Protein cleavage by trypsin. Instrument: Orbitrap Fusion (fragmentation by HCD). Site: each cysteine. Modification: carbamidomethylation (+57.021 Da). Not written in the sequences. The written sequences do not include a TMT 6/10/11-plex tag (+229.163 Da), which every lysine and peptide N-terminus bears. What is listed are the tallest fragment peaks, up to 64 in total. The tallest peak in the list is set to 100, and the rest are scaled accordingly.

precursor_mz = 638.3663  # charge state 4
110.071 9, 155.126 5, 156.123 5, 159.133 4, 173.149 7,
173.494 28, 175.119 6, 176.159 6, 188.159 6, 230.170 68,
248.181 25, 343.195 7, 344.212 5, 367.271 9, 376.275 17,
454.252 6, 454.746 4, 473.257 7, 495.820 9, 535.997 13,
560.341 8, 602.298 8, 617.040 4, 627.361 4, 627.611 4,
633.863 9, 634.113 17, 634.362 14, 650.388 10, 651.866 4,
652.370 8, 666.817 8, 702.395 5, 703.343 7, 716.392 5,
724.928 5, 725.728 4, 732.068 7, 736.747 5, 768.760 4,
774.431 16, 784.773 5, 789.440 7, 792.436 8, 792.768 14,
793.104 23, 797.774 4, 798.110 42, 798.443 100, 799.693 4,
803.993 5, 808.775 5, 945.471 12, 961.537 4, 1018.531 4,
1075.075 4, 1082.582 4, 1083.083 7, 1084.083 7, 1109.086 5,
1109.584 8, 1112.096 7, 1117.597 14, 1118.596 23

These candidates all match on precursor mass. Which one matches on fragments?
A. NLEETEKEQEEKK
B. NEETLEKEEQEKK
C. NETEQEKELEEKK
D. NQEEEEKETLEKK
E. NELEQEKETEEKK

Best fit: B
Matched b and y ions by option: 9 for A, 14 for B, 6 for C, 4 for D and 5 for E.

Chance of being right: 99%
Peak labels:
- 376.275: y1
- 367.271: y2^2
- 495.820: y4^2
- 560.341: y5^2
- 535.997: y7^3
- 650.388: y10^3
- 344.212: b1
- 473.257: b2
- 602.298: b3
- 703.343: b4
- 945.471: b6
- 651.866: b7^2
- 716.392: b8^2
- 725.728: b12^3
- 633.863: p-H2O^4
- 634.113: p-NH3^4
- 230.170: intact tag
- 634.362: p-NH3^4 M+1